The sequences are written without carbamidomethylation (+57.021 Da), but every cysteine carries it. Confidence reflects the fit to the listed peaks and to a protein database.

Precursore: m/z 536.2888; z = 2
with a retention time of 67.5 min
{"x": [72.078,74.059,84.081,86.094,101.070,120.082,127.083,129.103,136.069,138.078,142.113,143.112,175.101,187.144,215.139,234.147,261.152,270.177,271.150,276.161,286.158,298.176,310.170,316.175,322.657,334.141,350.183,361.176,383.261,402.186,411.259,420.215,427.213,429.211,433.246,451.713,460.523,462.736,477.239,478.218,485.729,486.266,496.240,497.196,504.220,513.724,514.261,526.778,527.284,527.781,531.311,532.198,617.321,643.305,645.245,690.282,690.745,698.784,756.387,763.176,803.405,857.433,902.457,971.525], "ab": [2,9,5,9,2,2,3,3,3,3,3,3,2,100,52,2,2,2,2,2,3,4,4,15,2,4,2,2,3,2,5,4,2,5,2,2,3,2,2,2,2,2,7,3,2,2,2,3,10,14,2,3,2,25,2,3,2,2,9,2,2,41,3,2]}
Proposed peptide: TLTIFGEYK
Certainty: very strong, 99%
Calculated mass: 1070.5648 Da
Intensity explained: 72%
From protein: Phosphoesterase (hflC, I3R0L7)
Measured neutral mass: 1070.563 Da
Residues the ladder does not order: T1-L2, G6-E7, Y8-K9
Fragment assignments:
- 74.059: a1
- 84.081: imm. K-NH3
- 86.094: imm. L/I
- 120.082: imm. F
- 129.103: y1-H2O
- 187.144: a2
- 215.139: b2
- 298.176: b3-H2O
- 310.170: y2
- 411.259: b4-H2O
- 420.215: y7-H2O^2
- 478.218: y4-H2O
- 496.240: y4
- 497.196: int(FGEY)
- 527.284: precursor-H2O^2
- 527.781: precursor-NH3^2
- 643.305: y5
- 756.387: y6
- 857.433: y7

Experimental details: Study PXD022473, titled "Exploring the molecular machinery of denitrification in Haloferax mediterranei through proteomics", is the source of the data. The sample is from Haloferax mediterranei ATCC 33500. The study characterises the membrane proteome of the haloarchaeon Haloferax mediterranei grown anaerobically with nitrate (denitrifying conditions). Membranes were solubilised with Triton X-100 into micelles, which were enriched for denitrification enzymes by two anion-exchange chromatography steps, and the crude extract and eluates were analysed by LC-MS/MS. Experimental condition: strain: R-4 (ATCC 33500); material: membrane fraction (detergent micelles); genotype: wild type; treatment: anaerobic with 50 mM nitrate (denitrifying); time: 6 days anaerobic incubation; medium: 20% salt water with 0.5% yeast extract; extract: Triton X-100 solubilised membrane proteins; method: reversed-phase peptide LC, positive ESI QTOF, Auto MS/MS. The proteins underwent trypsin digestion. Spectra were acquired by CID fragmentation.